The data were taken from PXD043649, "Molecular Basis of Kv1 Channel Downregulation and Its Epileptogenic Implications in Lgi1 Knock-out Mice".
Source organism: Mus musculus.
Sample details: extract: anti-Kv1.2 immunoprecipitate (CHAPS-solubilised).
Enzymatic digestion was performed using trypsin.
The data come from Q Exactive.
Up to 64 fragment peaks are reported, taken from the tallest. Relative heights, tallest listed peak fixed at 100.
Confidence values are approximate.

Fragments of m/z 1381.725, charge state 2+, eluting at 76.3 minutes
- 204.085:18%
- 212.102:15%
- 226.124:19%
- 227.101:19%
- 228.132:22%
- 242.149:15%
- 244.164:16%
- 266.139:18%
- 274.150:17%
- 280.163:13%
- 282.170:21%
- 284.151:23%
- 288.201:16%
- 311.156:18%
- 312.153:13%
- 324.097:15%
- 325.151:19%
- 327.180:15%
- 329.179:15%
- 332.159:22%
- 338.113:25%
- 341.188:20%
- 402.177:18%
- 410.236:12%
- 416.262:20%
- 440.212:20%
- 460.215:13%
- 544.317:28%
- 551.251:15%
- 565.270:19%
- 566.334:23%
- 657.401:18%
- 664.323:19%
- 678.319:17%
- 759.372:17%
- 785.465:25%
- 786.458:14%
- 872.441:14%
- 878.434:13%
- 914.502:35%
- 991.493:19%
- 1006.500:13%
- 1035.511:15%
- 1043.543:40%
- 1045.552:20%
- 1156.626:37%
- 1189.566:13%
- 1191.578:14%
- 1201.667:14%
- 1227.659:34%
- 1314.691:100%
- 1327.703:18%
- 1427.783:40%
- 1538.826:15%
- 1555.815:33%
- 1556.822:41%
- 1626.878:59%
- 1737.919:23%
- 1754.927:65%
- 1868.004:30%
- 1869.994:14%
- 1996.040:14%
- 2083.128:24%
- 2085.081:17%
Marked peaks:
y2: 288.201
y3: 416.262
y4: 544.317
y5: 657.401
y6: 785.465
y7: 914.502
y8: 1043.543
y9: 1156.626
y10: 1227.659
y11: 1314.691
y12: 1427.783
y13: 1555.815
b2: 324.097
y13-17: 1538.826
b10-18: 1189.566
internal-QLS: 329.179
y13+i: 1556.822
Leading candidate: YC[Carbamidomethyl]VQLSQIQSQISALEEQLQQIR
Estimated probability: 90%
Other candidates: n/a
Modifications: carbamidomethylation on C2; Calculated mass: 2761.4069 Da; Share of listed intensity explained: 36%; Organism: Mus musculus; Order taken from the database: Y1-C2, V3-S10, I22-R23